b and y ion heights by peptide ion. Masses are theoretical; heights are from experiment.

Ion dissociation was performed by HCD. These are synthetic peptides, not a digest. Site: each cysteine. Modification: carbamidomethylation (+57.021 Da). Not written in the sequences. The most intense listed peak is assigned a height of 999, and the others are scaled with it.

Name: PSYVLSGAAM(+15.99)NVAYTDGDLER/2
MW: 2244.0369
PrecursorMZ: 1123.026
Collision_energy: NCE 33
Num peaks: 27
175.1190 232 y1
185.0921 350 b2
304.1616 65 y2
348.1554 999 b3
417.2456 416 y3
447.2238 646 b4
532.2725 42 y4
560.3079 148 b5
589.2940 836 y5
647.3399 71 b6
704.3210 125 y6
775.3985 60 b8
805.3687 266 y7
846.4356 60 b9
968.4319 337 y8
1039.4691 613 y9
1107.5139 37 b11
1138.5375 188 y10
1206.5823 33 b12
1252.5804 227 y11
1399.6158 102 y12
1470.6530 136 y13
1541.6901 58 y14
1598.7115 156 y15
1685.7435 215 y16
1798.8276 107 y17
1897.8960 19 y18

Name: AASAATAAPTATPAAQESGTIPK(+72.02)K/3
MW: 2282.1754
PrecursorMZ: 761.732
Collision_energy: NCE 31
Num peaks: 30
147.1128 258 y1
230.1135 110 b3
301.1506 196 b4
347.2289 18 y2
372.1878 65 b5
444.2816 999 y3
466.2584 20 y8++
473.2354 144 b6
544.2725 89 b7
557.3657 90 y4
615.3097 279 b8
649.8512 179 y12++
658.4134 67 y5
712.3624 51 b9
715.4349 70 y6
802.4669 141 y7
834.9438 154 y16++
884.4472 21 b11
931.5095 101 y8
956.5048 38 y19++
985.4949 61 b12
1059.5681 11 y9
1106.5764 13 y23++
1130.6052 9 y10
1153.5848 97 b14
1201.6423 53 y11
1298.6951 185 y12
1352.6804 12 b16
1399.7427 60 y13
1668.8802 30 y16

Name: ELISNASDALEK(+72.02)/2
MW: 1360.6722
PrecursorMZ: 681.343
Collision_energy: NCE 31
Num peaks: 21
219.1339 27 y1
243.1339 999 b2
348.1765 225 y2
356.2180 104 b3
367.6820 17 y6++
403.2005 129 y7++
443.2500 105 b4
461.2606 130 y3
532.2977 141 y4
557.2930 4 b5
560.2800 84 y10++
616.8221 20 y11++
715.3621 47 b7
734.3567 417 y6
805.3938 457 y7
830.3890 40 b8
919.4367 314 y8
1006.4688 848 y9
1014.5102 53 b10
1119.5529 192 y10
1232.6368 15 y11

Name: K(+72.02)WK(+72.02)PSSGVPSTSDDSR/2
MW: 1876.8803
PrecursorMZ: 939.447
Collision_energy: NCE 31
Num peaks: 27
175.1190 71 y1
262.1510 227 y2
377.1779 70 y3
387.2027 403 b2
492.2049 25 y4
507.7664 12 b8++
579.2369 37 y5
587.3188 658 b3
646.2917 30 y13++
680.2845 24 y6
684.3715 3 b4
746.3497 56 y14++
751.3621 7 b13++
767.3166 31 y7
771.4036 13 b5
852.3916 16 b15++
864.3694 526 y8
963.4378 55 y9
1014.5255 14 b8
1020.4592 57 y10
1107.4912 15 y11
1194.5233 33 y12
1198.6102 10 b10
1291.5760 999 y13
1386.6899 7 b12
1491.6921 117 y14
1677.7715 3 y15

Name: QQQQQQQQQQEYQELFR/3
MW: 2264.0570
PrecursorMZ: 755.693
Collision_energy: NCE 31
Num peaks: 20
175.1190 609 y1
257.1244 999 b2
322.1874 324 y2
385.1830 710 b3
435.2714 249 y3
513.2416 403 b4
564.3140 266 y4
641.3002 195 b5
692.3726 388 y5
769.3588 187 b6
855.4359 756 y6
897.4173 105 b7
984.4785 499 y7
1025.4760 111 b8
1069.0065 10 y16++
1112.5371 707 y8
1240.5957 281 y9
1368.6543 112 y10
1410.6356 29 b11
1496.7129 20 y11

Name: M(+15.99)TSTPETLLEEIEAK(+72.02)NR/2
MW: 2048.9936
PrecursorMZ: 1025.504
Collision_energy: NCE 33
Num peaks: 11
175.1190 457 y1
249.0903 885 b2
560.3151 326 y4
689.3577 320 y5
802.4418 215 y6
931.4843 214 y7
1060.5270 539 y8
1119.5238 269 b10
1173.6110 529 y9
1286.6951 258 y10
1613.8381 999 y13

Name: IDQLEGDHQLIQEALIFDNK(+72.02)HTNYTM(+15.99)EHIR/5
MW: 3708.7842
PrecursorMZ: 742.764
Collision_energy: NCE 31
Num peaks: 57
175.1190 193 y1
229.1183 322 b2
288.2030 57 y2
351.1736 23 y5++
357.1768 368 b3
439.8717 10 y10+++
470.2609 71 b4
483.2291 40 y7++
518.7383 82 b9++
540.2505 3 y8++
554.3045 57 y4
575.2804 126 b10++
582.9337 47 y13+++
590.7744 13 y9++
599.3035 79 b5
631.8224 46 b11++
631.9565 133 y14+++
656.3250 40 b6
659.3038 89 y10++
669.6511 104 y15+++
695.8517 81 b12++
701.3399 81 y5
759.3619 40 y11++
760.3730 86 b13++
771.3519 31 b7
774.0391 9 y18+++
795.8915 38 b14++
802.3876 87 y6
816.3834 355 y12++
816.7253 47 y19+++
844.0906 10 b21+++
852.4336 2 b15++
854.4199 17 y20+++
873.8969 259 y13++
908.4108 58 b8
947.4310 999 y14++
965.4509 70 y7
1003.9731 390 y15++
1036.4694 135 b9
1037.8365 10 y25+++
1060.5151 156 y16++
1079.4939 60 y8
1096.0337 71 y17++
1097.0448 57 b19++
1118.5455 45 y27+++
1141.5367 5 b28+++
1149.5535 170 b10
1160.5549 139 y18++
1180.5415 61 y9
1199.5740 9 y29+++
1224.5842 29 y19++
1262.6376 105 b11
1317.6005 37 y10
1390.6962 33 b12
1517.7166 8 y11
1590.7759 3 b14
1746.7864 15 y13